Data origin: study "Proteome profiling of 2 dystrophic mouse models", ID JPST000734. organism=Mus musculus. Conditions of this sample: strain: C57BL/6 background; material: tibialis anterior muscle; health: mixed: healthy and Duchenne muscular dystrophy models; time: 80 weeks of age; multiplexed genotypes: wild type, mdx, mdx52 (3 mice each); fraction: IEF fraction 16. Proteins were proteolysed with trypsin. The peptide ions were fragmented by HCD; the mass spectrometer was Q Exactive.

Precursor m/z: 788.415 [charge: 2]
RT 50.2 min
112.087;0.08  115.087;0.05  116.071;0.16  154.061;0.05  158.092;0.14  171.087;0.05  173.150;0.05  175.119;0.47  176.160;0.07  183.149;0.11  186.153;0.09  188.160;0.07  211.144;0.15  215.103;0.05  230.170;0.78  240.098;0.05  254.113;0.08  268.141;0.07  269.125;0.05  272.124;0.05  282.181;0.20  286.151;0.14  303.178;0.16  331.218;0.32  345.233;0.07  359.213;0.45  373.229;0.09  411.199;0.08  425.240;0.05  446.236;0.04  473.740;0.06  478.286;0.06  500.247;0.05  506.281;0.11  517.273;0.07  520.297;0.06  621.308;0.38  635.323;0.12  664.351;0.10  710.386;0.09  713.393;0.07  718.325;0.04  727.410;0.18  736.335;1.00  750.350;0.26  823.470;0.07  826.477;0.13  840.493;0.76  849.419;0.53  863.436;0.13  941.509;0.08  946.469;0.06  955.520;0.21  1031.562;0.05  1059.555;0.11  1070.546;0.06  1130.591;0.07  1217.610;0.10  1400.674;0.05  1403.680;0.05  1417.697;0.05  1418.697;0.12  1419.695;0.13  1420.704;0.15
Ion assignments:
175.119 → y1
303.178 → y2
446.236 → y3
517.273 → y4
727.410 → y6
840.493 → y7
955.520 → y8
1070.546 → y9
1217.610 → y10
359.213 → b1
506.281 → b2
621.308 → b3
736.335 → b4
849.419 → b5
946.469 → b6
1059.555 → b7
1130.591 → b8
158.092 → y1-NH3
286.151 → y2-NH3
500.247 → y4-NH3
710.386 → y6-NH3
823.470 → y7-NH3
718.325 → b4-H2O
331.218 → a1
478.286 → a2
1031.562 → a7
183.149 → internal LP-CO
211.144 → internal LP
215.103 → internal AE(me)
254.113 → internal E(me)Q-H2O
272.124 → internal E(me)Q
282.181 → internal PLA
425.240 → internal PLAE(me)
112.087 → imm. R-NH3
230.170 → intact tag
ID: (tmt)-EFDDLPLAE(me)QR
Confidence in the match: high, 90%
Could also be: n/a
Modified residues: a TMT 6/10/11-plex tag on the N-terminus and methylation on E9 | Explained intensity: 74% | Backbone bonds with an ion: 10 of 10 | Species: Mus musculus | Residues whose order the peaks leave open: none